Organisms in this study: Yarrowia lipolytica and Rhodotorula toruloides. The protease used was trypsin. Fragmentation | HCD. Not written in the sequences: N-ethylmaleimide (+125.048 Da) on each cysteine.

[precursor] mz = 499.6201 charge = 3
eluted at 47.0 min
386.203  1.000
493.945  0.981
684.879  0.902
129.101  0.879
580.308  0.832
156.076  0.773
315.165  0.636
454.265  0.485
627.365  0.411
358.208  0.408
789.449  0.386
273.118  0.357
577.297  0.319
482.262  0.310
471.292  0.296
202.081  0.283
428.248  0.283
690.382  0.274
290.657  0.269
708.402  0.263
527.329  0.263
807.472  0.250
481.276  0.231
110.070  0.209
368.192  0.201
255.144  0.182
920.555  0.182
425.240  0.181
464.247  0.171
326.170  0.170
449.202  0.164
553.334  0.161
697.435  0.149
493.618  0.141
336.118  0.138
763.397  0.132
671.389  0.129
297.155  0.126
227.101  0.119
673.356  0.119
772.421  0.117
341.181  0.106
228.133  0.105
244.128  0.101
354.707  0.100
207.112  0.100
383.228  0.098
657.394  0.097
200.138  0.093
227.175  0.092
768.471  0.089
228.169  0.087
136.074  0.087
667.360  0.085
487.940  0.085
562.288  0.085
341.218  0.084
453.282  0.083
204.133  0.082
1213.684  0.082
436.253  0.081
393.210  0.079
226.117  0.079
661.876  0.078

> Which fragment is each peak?
mz,ion
493.945,p-NH3+++
684.879,y12++
580.308,y5+
156.076,y1+
454.265,VKPE internal
627.365,y11++
789.449,b7+
577.297,b5+
690.382,b6+
290.657,y5++
708.402,y6+
807.472,y7+
110.070,H immonium
255.144,y2+
920.555,y8+
425.240,PEVV internal
326.170,PEV internal
449.202,DGYI internal
493.618,p-H2O+++
336.118,DGY internal
671.389,b12++
227.101,b2-NH3+
673.356,b6-NH3+
772.421,b7-NH3+
244.128,b2+
354.707,y6++
227.175,II internal
228.169,VK internal
136.074,Y immonium
226.117,b2-H2O+

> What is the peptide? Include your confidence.
  KDGYIIVKPEVVH (confidence 99%)

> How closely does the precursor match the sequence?
Against the calculated m/z of 499.6206, the error is -0.9 ppm.

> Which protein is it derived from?
60S ribosomal protein l19 (Rt10032_c01g0106, A0A511K6X1, Rhodotorula toruloides), residues 46 to 58 (other genes whose proteins hold it: 2).